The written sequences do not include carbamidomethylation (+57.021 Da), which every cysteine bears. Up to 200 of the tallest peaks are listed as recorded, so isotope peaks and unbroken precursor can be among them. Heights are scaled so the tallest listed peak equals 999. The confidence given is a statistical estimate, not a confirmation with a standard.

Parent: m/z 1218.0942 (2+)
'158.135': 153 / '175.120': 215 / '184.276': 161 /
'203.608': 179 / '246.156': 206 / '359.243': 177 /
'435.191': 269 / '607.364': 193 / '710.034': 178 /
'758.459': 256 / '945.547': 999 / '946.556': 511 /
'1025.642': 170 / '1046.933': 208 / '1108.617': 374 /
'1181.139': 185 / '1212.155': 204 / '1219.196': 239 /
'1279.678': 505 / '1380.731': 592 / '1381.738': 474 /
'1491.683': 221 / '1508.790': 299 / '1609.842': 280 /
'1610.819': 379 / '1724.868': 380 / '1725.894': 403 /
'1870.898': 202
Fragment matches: 175.120 -> y1 +R, 246.156 -> y2 +A, 359.243 -> y3 +I, 607.364 -> y5 +TF, 945.547 -> y9, 1108.617 -> y10 +Y, 1279.678 -> y12 +GN, 1380.731 -> y13 +T, 1508.790 -> y14 +Q, 1609.842 -> y15 +T, 1724.868 -> y16 +D, 435.191 -> b4, 1870.898 -> y17-NH3, 946.556 -> y9 13C, 1381.738 -> y13 13C
Sequence: AFTDLYDTQTGNYPAGITFIAR, 0.99
Elemental formula: C111H163N27O35 | Theoretical neutral mass: 2434.1805 Da | Explained intensity: 66% | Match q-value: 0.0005 | Source protein: Glutaminase A (gtaA, Q2U4L7) | Precursor neutral mass: 2434.174 Da | Order taken from the database: A1-D4, L5-Y6, G11-N12, P14-I17, T18-F19

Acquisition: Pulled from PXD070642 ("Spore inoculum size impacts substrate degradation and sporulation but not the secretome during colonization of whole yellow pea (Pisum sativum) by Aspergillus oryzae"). The study's record names Lathyrus oleraceus and Aspergillus oryzae RIB40. Sample details: material: aqueous extract of colonized pea; time: 7 days; medium: whole yellow pea (solid-state fermentation). Protein cleavage by trypsin. Instrument used: Orbitrap Exploris 480.